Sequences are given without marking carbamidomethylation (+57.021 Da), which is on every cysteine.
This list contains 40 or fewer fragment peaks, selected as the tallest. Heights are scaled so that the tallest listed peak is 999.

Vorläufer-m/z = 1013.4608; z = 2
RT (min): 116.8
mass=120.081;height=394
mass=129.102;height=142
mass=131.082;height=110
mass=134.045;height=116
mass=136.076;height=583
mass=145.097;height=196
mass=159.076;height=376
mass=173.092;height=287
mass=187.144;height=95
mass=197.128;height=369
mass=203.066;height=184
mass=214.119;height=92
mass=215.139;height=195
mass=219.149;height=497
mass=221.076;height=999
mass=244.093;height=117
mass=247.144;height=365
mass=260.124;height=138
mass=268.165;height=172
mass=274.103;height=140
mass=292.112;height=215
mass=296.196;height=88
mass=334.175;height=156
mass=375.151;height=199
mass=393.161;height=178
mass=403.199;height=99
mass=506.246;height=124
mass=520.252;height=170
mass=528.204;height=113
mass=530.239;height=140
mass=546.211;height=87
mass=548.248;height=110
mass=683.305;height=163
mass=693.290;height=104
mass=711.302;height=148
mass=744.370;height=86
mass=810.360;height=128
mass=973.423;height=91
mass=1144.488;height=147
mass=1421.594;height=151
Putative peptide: FVSSSSSGAYGGGYGGVLTASD 99%
Mods: none
Calculated mass: 2024.8963 Da
Mass error: +5.3 ppm
Bond coverage: 11 of 21
Taxon: Homo sapiens
Observed mass: 2024.907 Da
Peak labels: 221.076 = y2; 136.076 = immonium Y; 219.149 = a2; 120.081 = immonium F; 159.076 = internal AS; 197.128 = internal LT-H2O; 247.144 = b2; 173.092 = internal TA; 292.112 = y3; 375.151 = y4-H2O; 145.097 = internal TA-CO; 215.139 = internal LT; 203.066 = y2-H2O; 393.161 = y4; 334.175 = b3; 1421.594 = b16; 1144.488 = b13; 274.103 = y3-H2O; 260.124 = internal TAS; 810.360 = b9; 506.246 = y5; 134.045 = y1; 131.082 = internal AS-CO; 403.199 = b4-H2O; 187.144 = internal LT-CO; 214.119 = internal GGV; 973.423 = b10

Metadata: Source species: Homo sapiens. Experimental condition: material: breast tumour tissue (FFPE) spiked with super-SILAC mix. Dissociation method: HCD.